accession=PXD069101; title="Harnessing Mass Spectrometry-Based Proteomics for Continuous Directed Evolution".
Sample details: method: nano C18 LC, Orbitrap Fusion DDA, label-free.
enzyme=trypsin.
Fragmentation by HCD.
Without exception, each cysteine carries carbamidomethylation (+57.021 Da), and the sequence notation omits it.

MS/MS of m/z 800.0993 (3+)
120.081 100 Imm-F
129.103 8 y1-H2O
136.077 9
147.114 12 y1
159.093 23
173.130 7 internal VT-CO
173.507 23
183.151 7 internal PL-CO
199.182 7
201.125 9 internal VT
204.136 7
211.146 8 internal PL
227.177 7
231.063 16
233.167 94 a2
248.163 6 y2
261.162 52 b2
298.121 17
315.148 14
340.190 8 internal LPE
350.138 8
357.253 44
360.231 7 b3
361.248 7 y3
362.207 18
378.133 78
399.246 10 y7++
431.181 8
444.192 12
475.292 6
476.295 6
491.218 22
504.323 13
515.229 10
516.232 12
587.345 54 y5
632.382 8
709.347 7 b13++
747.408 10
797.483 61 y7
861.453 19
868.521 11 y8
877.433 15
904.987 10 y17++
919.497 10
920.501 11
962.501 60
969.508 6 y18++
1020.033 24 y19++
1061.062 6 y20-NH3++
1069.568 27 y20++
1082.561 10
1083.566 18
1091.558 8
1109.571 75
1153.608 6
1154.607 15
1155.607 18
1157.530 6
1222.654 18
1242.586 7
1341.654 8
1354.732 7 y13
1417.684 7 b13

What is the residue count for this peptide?
22 residues long.

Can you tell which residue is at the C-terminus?
Lysine, K.

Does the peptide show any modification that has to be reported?
No, there is none to report.

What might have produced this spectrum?
1. FIVTEGIFHNSGDLAPLPELTK (99%)
Probable co-eluting peptide: DDFLFTNDQFPLK (2+), giving b2 231.063, y3 357.253, b3 378.133, b4 491.218, y4 504.323, y5 632.382, y6 747.408, y7 861.453, y8 962.501, y9 1109.571, y10 1222.654